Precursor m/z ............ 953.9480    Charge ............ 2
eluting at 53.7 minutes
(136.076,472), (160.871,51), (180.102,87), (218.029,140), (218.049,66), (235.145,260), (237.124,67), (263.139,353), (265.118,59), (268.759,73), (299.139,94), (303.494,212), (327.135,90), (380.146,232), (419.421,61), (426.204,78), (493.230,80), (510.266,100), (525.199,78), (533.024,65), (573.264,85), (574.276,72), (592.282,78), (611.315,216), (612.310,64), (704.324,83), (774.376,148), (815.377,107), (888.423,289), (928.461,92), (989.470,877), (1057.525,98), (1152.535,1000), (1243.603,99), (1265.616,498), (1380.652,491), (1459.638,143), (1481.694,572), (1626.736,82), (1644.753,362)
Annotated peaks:
1152.535: y9
989.470: y8
1481.694: y12
1265.616: y10
1380.652: y11
136.076: immonium Y
1644.753: y13
263.139: b2
888.423: y7
235.145: a2
380.146: internal-YTD
611.315: y5
774.376: y6
510.266: y4
299.139: internal-YY-28
327.135: internal-YY
1626.736: y13-18
493.230: internal-YTDL
426.204: b3
237.124: internal-YT-28
265.118: internal-YT
Peptide matches:
  VYYTDLYTNYTTYAR [confident, 99%]
Elemental formula: C89H123N19O28
Calculated mass: 1905.8785 Da
Explained intensity: 79%
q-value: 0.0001
Precursor neutral mass: 1905.881 Da
Order not shown by the fragments: V1-Y2, T12-R15

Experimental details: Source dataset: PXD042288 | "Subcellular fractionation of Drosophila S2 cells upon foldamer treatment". The origin of the sample is Drosophila melanogaster. The sample: material: cultured cells; medium: Schneider's Drosophila medium; time: 48 h. For digestion, trypsin was used. For these measurements the instrument was Q Exactive HF and fragmentation was done by HCD.